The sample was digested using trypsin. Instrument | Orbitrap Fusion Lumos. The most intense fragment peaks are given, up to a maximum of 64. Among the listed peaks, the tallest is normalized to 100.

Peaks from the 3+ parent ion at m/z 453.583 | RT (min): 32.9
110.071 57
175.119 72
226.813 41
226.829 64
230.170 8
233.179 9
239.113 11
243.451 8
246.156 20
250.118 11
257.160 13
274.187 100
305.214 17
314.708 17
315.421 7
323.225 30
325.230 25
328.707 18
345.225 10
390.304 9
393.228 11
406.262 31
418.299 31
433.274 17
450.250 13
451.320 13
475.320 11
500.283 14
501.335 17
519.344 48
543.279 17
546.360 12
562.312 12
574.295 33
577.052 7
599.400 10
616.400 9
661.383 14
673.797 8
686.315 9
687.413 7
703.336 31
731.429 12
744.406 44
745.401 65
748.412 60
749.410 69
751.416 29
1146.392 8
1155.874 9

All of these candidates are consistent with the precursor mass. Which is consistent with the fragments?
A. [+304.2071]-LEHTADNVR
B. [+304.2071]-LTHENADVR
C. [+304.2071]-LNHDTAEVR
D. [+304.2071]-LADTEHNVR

Best fit: B
Counting the matched b and y ions gives 6 for A, 10 for B, 4 for C and 4 for D.

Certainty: very high, 99%
Assignments: 110.071: H immonium, 175.119: y1, 257.160: y2-NH3, 274.187: y2, 305.214: cleaved tag, 328.707: b3^2, 390.304: a1, 393.228: b4^2, 418.299: b1, 450.250: b5^2, 501.335: b2-H2O, 519.344: b2, 543.279: b7^2, 574.295: y5, 686.315: y6-NH3, 703.336: y6